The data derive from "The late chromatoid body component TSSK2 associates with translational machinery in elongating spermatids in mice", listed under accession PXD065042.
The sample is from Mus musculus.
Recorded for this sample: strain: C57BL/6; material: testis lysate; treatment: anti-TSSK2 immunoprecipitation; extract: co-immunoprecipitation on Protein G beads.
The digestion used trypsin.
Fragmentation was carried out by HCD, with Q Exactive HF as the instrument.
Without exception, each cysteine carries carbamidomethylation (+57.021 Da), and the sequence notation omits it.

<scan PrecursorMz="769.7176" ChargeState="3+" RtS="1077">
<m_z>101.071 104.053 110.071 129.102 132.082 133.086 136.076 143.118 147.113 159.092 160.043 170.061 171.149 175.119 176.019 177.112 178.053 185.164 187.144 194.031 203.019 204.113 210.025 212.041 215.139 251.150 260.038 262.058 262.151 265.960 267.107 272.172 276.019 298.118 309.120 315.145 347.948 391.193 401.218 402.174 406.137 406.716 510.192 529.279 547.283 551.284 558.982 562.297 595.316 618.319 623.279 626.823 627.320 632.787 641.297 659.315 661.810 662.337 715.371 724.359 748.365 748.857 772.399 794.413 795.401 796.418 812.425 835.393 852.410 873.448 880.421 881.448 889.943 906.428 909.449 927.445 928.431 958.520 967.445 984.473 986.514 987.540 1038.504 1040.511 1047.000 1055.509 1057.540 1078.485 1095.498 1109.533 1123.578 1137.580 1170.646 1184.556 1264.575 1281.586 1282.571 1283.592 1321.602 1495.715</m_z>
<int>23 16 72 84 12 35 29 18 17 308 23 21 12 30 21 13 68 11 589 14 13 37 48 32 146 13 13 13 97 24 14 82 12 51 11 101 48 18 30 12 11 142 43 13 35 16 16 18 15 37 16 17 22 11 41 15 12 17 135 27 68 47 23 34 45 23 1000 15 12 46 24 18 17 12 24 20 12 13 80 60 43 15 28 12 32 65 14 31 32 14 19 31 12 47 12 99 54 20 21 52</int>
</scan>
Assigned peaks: immonium Q 101.071 | immonium H 110.071 | immonium W 159.092 | y1 175.119 | a2 187.144 | b2 215.139 | int IH 251.150 | y2 262.151 | int HE 267.107 | int WQ 315.145 | y3 391.193 | b3 401.218 | int WQS 402.174 | y8^2+ 406.716 | b4 529.279 | y5 547.283 | int PPAGVE 551.284 | b9^2+ 562.297 | y6 618.319 | b10^2+ 626.823 | b10^2+ isotope 627.320 | b11^2+ 662.337 | y7 715.371 | b13^2+ 748.365 | y8-H2O 794.413 | y8-NH3 795.401 | y8 812.425 | b7 873.448 | y17^2+ 889.943 | b17^2+ 909.449 | y9 927.445 | y10-NH3 967.445 | y10 984.473 | y19^2+ 1047.000 | y11 1055.509 | b9 1123.578 | y12 1184.556 | y13 1321.602 | b13 1495.715
Hits:
* TIWQSKEIHEAGDPPAGVESR: 99%
Modified residues: none
Calculated monoisotopic mass: 2306.1291 Da
Matched intensity: 69%
Protein: Testis-specific serine kinase substrate (Tsks, O54887)
Protein positions: 8-28
Organism: Mus musculus
Residues whose order the peaks leave open: T1-I2, S5-E7